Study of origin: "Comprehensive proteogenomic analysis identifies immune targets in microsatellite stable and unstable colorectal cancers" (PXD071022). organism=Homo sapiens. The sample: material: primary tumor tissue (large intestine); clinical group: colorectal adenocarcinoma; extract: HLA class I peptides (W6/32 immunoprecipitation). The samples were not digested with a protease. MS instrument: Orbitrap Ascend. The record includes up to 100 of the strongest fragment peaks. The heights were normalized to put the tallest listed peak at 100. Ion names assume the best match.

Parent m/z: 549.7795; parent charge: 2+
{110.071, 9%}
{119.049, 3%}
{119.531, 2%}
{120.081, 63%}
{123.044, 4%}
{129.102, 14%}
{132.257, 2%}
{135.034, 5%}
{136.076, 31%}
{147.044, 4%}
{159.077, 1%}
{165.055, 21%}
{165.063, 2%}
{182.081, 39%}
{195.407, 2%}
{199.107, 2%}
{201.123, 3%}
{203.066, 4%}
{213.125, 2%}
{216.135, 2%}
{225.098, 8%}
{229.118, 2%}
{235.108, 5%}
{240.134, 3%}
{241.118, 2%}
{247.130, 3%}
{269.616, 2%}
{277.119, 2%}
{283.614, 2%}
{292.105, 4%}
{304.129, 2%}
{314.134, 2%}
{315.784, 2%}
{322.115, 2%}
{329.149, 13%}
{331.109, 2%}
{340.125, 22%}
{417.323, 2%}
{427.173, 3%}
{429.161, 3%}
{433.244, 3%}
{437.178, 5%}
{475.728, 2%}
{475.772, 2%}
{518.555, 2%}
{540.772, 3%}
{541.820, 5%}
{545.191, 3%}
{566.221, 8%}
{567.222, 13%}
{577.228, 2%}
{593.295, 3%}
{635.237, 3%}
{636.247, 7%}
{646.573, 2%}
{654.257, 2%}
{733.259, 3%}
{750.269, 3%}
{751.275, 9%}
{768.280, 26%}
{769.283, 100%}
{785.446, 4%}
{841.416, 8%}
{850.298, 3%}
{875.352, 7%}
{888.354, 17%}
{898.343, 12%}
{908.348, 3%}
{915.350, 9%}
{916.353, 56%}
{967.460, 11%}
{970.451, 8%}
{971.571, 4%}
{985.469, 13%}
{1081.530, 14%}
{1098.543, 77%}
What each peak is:
* 247.130 = y2
* 841.416 = y7
* 970.451 = y8
* 593.295 = b5
* 967.460 = b8
* 229.118 = y2-H2O
* 240.134 = b2-H2O
* 241.118 = b2-NH3
* 540.772 = prec-H2O 2+
* 120.081 = imm(F)
ID: KEFTSKMDL
Match probability: 0.90
Other candidates: n/a
Modified residues: none | Explained intensity: 14% | Source protein: Cytoplasmic dynein 1 heavy chain 1 (DYNC1H1, Q14204) | Residues: 3107-3115 | Protein's organism: Homo sapiens | Observed mass: 1097.544 Da | Order taken from the database: F3-S5, K6-M7
Probable second peptide in the scan: HSDPESDFY, charge 2, m/z 548.71; its peaks: y1 182.081, b2 225.098, y2 329.149, b3 340.125, b4 437.178, b5 566.221, b7 768.280, b8 915.350